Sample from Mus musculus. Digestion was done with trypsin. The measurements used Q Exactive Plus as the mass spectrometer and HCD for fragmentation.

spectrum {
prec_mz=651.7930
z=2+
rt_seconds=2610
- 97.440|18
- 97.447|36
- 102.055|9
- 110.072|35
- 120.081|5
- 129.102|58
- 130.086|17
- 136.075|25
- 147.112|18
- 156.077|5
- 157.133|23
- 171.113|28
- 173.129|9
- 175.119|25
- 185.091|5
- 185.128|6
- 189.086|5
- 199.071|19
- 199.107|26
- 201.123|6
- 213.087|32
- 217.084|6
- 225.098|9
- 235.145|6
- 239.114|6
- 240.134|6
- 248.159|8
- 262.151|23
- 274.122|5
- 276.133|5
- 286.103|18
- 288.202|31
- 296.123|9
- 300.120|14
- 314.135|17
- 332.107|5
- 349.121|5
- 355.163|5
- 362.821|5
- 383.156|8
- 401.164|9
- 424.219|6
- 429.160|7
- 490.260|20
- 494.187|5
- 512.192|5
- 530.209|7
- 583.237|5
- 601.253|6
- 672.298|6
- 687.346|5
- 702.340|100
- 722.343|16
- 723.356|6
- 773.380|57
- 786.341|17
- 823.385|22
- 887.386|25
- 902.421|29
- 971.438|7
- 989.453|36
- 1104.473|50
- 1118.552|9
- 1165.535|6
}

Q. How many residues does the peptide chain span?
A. Length: 12 residues.

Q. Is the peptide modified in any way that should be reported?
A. None.

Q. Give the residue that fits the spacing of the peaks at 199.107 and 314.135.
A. Delta = 115.028; match: aspartate (D) (residue mass 115.027).

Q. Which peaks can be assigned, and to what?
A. 175.119 [y1] | 262.151 [y2] | 490.260 [y4] | 702.340 [y6] | 773.380 [y7] | 902.421 [y8] | 989.453 [y9] | 1104.473 [y10] | 199.107 [b2] | 314.135 [b3] | 401.164 [b4] | 530.209 [b5] | 601.253 [b6] | 971.438 [y9-H2O] | 296.123 [b3-H2O] | 383.156 [b4-H2O] | 512.192 [b5-H2O] | 583.237 [b6-H2O] | 171.113 [a2] | 185.091 [int PD-CO] | 189.086 [int SE-CO] | 199.071 [int SE-H2O] | 213.087 [int PD] | 217.084 [int SE] | 300.120 [int PDS] | 332.107 [int DSE] | 429.160 [int PDSE] | 102.055 [imm(E)]

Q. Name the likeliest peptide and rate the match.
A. TPDSEAPDVESR, 99%

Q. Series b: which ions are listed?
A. b2, b3, b4, b5 and b6.

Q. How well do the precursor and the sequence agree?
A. The calculated m/z comes out at 651.7940, for an error of -1.6 ppm.